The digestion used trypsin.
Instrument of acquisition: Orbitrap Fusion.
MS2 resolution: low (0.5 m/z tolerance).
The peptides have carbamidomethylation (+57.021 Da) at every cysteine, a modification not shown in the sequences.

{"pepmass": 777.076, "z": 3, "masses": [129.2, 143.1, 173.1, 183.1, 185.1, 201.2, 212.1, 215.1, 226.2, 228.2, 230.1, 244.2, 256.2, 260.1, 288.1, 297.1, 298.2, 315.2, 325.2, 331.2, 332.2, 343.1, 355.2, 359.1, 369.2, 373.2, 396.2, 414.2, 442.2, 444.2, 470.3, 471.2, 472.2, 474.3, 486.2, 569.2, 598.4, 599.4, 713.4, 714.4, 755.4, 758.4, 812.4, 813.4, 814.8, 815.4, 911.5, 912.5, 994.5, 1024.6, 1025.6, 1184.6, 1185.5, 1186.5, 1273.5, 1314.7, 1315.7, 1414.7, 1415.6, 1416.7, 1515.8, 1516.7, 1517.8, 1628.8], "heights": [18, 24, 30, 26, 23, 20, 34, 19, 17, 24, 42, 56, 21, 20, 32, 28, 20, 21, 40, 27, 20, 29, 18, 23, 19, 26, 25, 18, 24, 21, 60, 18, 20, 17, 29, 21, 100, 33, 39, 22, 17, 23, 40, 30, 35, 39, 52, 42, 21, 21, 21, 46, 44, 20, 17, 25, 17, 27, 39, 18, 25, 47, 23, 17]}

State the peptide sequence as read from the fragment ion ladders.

Given a precursor m/z of 777.076 and a charge of 3+, the neutral mass equals 2328.206 Da.

Beginning at water plus a proton (19.018), read the y ions from the C-terminus:
y2 244.2: +225.2 = a gap that may be K/Q + P (this step gives no order)
y3 373.2: +129.0 = E
y4 470.3: +97.1 = P
y5 598.4: +128.1 = K/Q
y6 713.4: +115.0 = D
y7 812.4: +99.0 = V
y8 911.5: +99.1 = V
y9 1024.6: +113.1 = L/I
y10 1184.6: +160.0 = C(+57.02)
y12 1414.7: +230.1 = a gap that may be D + D, or E + T, or M + V (this step gives no order)
y13 1515.8: +101.1 = T
y14 1628.8: +113.0 = L/I
How far from the last y ion to MH+? 700.4 = an unread stretch

Start at 1.007 (a proton) and follow the b series from the N-terminus:
b2 143.1: +142.1 = a mass that would fit A + A
b3 230.1: +87.0 = S
b4 343.1: +113.0 = L/I
b5 414.2: +71.1 = A

b 414.2 plus y 1628.8 differs from the neutral mass plus two protons by 287.2 = a gap that may be M + R, or T + W (this step gives no order)

Reading, N- to C-terminus: [gap 142.1]SLA[gap 287.2]LT[gap 230.1]CLVVD(K/Q)PE[gap 225.2] (unresolved stretches are given as masses). L is written for L/I.

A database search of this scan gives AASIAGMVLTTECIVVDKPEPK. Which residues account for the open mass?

Gap 142.1 -> AA (142.074)
Gap 287.2 -> GMV (287.130)
Gap 230.1 -> TE (230.090)
Gap 225.2 -> PK (225.148)
Calculated mass 2328.207 Da; observed 2328.206 Da.

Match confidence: 99%
Fragment assignments:
598.4  y5
470.3  y4
244.2  y2
911.5  y8
1184.6  y10
230.1  b3
325.2  b4-H2O
812.4  y7
713.4  y6
815.4  y14 2+
212.1  b3-H2O
599.4  y5 M+1
343.1  b4
1414.7  y12
373.2  y3
396.2  b5-H2O
1515.8  y13
143.1  b2
758.4  y13 2+
714.4  y6 M+1
315.2  a4
1024.6  y9
994.5  y18 2+
472.2  y12 3+
355.2  y3-H2O
414.2  b5
1628.8  y14
226.2  y2-H2O